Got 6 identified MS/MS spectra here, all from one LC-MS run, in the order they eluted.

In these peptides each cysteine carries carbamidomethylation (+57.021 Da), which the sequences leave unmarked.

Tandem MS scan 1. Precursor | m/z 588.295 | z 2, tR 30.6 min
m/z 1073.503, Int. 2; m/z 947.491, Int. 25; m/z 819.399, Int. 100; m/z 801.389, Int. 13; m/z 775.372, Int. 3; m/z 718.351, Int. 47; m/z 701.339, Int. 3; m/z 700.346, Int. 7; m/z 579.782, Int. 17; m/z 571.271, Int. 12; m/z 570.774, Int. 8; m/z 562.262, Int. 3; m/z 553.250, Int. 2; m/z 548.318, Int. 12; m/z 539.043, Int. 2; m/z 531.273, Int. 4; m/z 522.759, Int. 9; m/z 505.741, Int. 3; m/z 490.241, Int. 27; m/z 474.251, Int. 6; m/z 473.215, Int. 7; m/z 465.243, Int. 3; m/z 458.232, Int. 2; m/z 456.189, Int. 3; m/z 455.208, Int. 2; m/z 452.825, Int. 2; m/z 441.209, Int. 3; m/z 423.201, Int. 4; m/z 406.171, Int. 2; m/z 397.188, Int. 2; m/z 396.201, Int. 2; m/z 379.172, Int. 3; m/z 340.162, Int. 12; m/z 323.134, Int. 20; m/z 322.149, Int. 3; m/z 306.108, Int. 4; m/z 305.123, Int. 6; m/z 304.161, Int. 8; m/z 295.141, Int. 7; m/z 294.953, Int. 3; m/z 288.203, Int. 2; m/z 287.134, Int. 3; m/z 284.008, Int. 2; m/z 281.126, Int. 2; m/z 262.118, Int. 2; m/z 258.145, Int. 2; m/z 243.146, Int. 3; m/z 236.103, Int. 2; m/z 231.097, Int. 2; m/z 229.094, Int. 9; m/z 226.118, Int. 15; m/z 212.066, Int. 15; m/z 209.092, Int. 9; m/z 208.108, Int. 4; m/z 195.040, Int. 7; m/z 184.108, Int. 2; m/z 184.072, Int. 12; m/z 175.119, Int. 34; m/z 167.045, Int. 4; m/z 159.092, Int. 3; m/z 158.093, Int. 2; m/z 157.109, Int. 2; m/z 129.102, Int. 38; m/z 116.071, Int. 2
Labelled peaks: 175.119 y1; 304.161 y2; 490.241 y3; 718.351 y5; 819.399 y6; 947.491 y7; 474.251 y7++; 531.273 y8++; 229.094 b2; 458.232 b4; 157.109 y1-H2O; 158.093 y1-NH3; 287.134 y2-NH3; 473.215 y3-NH3; 700.346 y5-H2O; 801.389 y6-H2O; 465.243 y7-H2O++; 522.759 y8-NH3++; 212.066 b2-NH3; 340.162 b3-NH3; 441.209 b4-NH3; 579.782 precursor-NH3++; 231.097 int. TE; 243.146 int. NK; 159.092 Imm-W
Matches:
1. NNKTEVWER (confidence 0.99)
PTMs: none
From protein: Uroporphyrinogen-III synthase (Mgu, P10746)
Precursor neutral mass: 1174.575 Da

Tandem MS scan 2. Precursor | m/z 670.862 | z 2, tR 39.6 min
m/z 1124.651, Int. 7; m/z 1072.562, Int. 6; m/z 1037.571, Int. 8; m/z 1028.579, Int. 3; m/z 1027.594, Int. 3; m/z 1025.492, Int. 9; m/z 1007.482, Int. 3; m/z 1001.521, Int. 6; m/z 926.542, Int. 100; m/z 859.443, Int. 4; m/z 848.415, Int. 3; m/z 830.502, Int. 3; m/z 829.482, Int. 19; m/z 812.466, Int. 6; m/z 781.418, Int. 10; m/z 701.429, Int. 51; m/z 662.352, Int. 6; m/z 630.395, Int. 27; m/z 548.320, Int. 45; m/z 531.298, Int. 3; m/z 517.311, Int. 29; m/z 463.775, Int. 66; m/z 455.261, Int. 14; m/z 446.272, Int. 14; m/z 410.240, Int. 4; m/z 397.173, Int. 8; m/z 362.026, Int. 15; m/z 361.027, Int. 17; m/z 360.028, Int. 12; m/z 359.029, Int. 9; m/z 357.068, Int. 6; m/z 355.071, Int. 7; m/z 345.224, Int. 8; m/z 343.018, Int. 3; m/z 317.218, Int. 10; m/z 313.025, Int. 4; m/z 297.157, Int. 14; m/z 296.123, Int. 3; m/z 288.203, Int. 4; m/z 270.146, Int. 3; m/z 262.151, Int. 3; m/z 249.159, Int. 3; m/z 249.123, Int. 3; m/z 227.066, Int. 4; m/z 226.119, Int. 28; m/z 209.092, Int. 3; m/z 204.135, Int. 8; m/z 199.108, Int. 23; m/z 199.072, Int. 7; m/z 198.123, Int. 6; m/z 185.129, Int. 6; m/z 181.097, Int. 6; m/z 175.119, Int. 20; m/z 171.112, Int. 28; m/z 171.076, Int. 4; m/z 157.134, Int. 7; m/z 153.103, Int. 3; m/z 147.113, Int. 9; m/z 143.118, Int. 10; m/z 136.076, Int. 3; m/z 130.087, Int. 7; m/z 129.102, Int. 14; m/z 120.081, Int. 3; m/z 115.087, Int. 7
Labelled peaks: 175.119 y1; 288.203 y2; 345.224 y3; 446.272 y4; 517.311 y5; 630.395 y6; 701.429 y7; 829.482 y8; 926.542 y9; 463.775 y9++; 1027.594 y10; 1124.651 y11; 812.466 y8-NH3; 455.261 y9-NH3++; 199.072 b2-H2O; 296.123 b3-H2O; 397.173 b4-H2O; 662.352 precursor-NH3++; 143.118 int. GI-CO; 157.134 int. AL-CO; 171.112 int. GI; 181.097 int. PT-H2O; 185.129 int. AL; 198.123 int. PQ-CO; 199.108 int. PT; 226.119 int. PQ; 297.157 int. PQA; 410.240 int. PQAL
Matches:
1. ESPTPQALATGIR (confidence 0.99)
PTMs: none
From protein: Uroporphyrinogen-III synthase (Mgu, P10746)
Precursor neutral mass: 1339.709 Da

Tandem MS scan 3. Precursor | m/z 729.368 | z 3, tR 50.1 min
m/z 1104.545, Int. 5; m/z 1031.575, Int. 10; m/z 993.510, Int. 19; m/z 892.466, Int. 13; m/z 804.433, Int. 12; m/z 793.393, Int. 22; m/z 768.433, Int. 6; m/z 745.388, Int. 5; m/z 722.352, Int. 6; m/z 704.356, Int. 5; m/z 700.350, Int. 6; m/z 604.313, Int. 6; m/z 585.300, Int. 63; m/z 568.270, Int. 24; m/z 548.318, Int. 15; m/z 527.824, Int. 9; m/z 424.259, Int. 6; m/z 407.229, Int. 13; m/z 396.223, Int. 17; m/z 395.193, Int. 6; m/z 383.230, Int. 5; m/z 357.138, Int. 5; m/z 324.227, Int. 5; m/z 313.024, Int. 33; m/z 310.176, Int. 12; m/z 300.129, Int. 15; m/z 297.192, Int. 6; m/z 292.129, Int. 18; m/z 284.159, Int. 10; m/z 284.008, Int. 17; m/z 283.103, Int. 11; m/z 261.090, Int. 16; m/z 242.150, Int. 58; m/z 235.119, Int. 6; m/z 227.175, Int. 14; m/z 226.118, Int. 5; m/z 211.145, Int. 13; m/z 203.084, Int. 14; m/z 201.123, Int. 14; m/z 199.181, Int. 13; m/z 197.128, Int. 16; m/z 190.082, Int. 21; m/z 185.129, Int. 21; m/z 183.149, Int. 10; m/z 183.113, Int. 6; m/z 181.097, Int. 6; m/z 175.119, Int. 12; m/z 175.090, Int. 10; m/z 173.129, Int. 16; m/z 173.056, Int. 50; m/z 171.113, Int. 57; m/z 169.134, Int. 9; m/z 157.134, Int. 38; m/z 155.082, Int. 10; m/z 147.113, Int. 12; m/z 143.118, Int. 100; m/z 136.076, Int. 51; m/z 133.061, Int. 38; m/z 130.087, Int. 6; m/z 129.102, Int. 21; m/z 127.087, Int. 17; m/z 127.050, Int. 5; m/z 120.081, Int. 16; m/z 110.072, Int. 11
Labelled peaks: 133.061 y1; 190.082 y2; 585.300 y6; 722.352 y7; 793.393 y8; 892.466 y9; 993.510 y10; 171.113 b2; 242.150 b3; 173.056 y2-NH3; 300.129 y3-H2O; 568.270 y6-NH3; 1104.545 y11-NH3; 143.118 a2; 127.087 int. PG-CO; 155.082 int. PG; 157.134 int. IA-CO; 173.129 int. SI-CO; 175.090 int. AM-CO; 183.113 int. SI-H2O; 185.129 int. IA; 201.123 int. SI; 203.084 int. AM; 235.119 int. HP; 261.090 int. ME; 292.129 int. YQ; 396.223 int. PGIQ; 110.072 Imm-H; 136.076 Imm-Y
Matches:
1. GIAMESITVYQTVAHPGIQGN (confidence 0.90)
PTMs: none
From protein: Uroporphyrinogen-III synthase (Mgu, P10746)
Precursor neutral mass: 2185.082 Da

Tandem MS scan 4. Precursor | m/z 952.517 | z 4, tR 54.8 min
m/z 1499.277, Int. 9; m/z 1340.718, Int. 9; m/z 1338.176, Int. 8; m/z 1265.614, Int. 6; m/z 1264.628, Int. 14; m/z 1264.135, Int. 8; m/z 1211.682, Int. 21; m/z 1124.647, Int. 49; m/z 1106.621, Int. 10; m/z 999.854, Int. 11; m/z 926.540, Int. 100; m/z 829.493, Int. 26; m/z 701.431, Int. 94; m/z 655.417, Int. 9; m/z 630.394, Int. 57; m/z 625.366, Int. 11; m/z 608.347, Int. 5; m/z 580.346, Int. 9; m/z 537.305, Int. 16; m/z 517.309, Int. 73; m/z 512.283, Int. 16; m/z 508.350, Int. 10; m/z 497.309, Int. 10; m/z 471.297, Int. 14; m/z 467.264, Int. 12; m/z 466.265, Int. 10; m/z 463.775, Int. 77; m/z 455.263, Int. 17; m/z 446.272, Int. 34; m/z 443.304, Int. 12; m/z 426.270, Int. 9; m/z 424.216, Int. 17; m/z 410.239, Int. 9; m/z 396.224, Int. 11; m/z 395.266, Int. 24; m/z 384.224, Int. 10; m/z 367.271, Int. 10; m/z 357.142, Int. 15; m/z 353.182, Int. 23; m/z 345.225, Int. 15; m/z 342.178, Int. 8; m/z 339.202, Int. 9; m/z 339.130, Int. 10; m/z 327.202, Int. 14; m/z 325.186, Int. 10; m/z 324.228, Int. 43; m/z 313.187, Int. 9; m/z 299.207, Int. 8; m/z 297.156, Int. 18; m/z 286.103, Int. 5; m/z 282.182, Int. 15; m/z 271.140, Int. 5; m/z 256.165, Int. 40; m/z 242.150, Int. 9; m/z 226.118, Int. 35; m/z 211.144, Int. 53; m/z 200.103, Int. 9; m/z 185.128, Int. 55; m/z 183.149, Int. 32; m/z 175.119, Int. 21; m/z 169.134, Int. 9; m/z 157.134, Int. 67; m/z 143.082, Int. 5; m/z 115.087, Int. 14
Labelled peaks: 175.119 y1; 345.225 y3; 446.272 y4; 517.309 y5; 630.394 y6; 829.493 y8; 926.540 y9; 463.775 y9++; 1124.647 y11; 1211.682 y12; 1340.718 y13; 701.431 b7; 455.263 y9-NH3++; 1106.621 y11-H2O; 115.087 int. AA-CO; 143.082 int. AA; 157.134 int. AI-CO; 183.149 int. LP-CO; 185.128 int. AI; 200.103 int. AQ; 211.144 int. LP; 226.118 int. PQ; 242.150 int. AIG; 256.165 int. AAI; 271.140 int. AAQ; 297.156 int. PQA; 313.187 int. QAL; 327.202 int. ALAA; 339.202 int. AIGP; 384.224 int. LAAQ; 396.224 int. QGLP; 410.239 int. PQAL; 424.216 int. PTPQ
Matches:
1. IKFAAIGPTTARALAAQGLPVSCTAESPTPQALATGIR (confidence 0.90)
PTMs: only the fixed ones
From protein: Uroporphyrinogen-III synthase (Mgu, P10746)
Precursor neutral mass: 3806.039 Da

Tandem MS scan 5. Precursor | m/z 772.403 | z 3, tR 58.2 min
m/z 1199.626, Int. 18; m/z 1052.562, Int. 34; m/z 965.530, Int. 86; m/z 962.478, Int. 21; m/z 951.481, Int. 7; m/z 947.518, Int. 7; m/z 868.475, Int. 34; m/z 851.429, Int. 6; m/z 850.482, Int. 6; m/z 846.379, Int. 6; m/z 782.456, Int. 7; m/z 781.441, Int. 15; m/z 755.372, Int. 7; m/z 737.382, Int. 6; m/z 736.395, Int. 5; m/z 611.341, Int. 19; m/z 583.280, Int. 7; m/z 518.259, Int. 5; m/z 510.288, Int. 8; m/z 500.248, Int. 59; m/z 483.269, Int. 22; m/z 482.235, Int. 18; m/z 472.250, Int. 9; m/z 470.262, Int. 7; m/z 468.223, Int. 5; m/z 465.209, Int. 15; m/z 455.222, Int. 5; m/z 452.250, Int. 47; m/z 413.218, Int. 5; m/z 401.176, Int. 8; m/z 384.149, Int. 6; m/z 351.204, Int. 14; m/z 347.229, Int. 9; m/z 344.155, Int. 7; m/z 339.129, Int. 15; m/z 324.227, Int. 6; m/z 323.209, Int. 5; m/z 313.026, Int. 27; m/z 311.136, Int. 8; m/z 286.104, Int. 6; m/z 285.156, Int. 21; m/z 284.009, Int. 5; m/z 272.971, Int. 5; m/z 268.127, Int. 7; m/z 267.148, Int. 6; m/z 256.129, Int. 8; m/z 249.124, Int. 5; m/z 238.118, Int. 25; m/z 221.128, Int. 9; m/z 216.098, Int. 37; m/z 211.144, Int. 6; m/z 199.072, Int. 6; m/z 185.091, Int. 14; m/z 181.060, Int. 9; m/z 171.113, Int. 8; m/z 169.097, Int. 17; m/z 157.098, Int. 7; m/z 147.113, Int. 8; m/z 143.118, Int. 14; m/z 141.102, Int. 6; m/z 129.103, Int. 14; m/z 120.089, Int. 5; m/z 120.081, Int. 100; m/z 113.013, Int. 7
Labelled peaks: 147.113 y1; 347.229 y3; 510.288 y4; 611.341 y5; 781.441 y7; 868.475 y8; 965.530 y9; 483.269 y9++; 1052.562 y10; 1199.626 y11; 216.098 b2; 344.155 b3; 401.176 b4; 500.248 b5; 755.372 b8; 129.103 y1-H2O; 947.518 y9-H2O; 199.072 b2-NH3; 384.149 b4-NH3; 482.235 b5-H2O; 851.429 b9-NH3; 951.481 b10-H2O; 472.250 a5; 141.102 int. PA-CO; 143.118 int. GL-CO; 157.098 int. GV; 169.097 int. PA; 171.113 int. GL; 185.091 int. SP; 221.128 int. TF-CO; 238.118 int. PAS-H2O; 249.124 int. TF; 256.129 int. PAS; 285.156 int. QGV; 470.262 int. PASIT; 120.081 Imm-F
Matches:
1. SQQGVPASITFFSPSGLTYSLK (confidence 0.99)
PTMs: none
From protein: Uroporphyrinogen-III synthase (Mgu, P10746)
Precursor neutral mass: 2314.187 Da

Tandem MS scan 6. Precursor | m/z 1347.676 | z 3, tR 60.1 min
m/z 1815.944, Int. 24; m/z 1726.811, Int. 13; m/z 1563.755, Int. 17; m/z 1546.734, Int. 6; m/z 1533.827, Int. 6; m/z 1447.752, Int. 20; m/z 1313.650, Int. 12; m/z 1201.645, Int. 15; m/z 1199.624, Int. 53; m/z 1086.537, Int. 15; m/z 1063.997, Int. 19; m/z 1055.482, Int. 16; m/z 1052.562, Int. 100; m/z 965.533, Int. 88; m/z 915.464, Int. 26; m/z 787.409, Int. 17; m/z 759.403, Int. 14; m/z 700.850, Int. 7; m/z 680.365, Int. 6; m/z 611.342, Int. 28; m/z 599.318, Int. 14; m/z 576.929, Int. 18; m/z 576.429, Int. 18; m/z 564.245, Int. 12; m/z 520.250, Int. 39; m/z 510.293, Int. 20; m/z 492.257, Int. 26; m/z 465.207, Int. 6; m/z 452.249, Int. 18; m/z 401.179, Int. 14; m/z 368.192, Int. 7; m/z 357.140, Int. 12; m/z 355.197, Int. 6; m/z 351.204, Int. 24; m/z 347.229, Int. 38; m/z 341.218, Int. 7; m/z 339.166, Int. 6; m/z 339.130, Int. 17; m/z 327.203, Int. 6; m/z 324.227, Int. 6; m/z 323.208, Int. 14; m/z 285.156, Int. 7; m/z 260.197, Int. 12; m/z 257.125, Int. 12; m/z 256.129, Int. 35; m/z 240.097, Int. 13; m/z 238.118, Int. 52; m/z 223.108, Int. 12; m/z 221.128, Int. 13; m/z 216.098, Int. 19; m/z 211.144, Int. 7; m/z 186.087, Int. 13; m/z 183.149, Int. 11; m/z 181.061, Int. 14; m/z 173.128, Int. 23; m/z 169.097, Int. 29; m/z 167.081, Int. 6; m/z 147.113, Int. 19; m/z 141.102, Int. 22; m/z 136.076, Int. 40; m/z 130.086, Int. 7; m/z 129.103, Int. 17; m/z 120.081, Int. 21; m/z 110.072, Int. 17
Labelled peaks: 147.113 y1; 260.197 y2; 347.229 y3; 510.293 y4; 611.342 y5; 965.533 y9; 1052.562 y10; 1447.752 y13; 1815.944 y17; 520.250 b5; 787.409 b8; 915.464 b9; 1086.537 b11; 1199.624 b12; 1313.650 b13; 700.850 b14++; 1563.755 b15; 1726.811 b16; 1063.997 b20++; 129.103 y1-H2O; 130.086 y1-NH3; 1546.734 b15-NH3; 1055.482 b20-NH3++; 492.257 a5; 141.102 int. PA-CO; 169.097 int. PA; 186.087 int. QG; 216.098 int. SQ; 238.118 int. PAS-H2O; 256.129 int. PAS; 257.125 int. QQ; 285.156 int. GNL; 355.197 int. VPAS; 401.179 int. SQQG; 110.072 Imm-H; 120.081 Imm-F; 136.076 Imm-Y
Matches:
1. (pyro)-QTVAHPGIQGNLNSYYSQQGVPASITFFSPSGLTYSLK (confidence 0.99)
PTMs: cyclisation to pyroglutamate on the N-terminus
From protein: Uroporphyrinogen-III synthase (Mgu, P10746)
Precursor neutral mass: 4040.006 Da

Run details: The biological source of the sample is Homo sapiens. Fragmentation: HCD.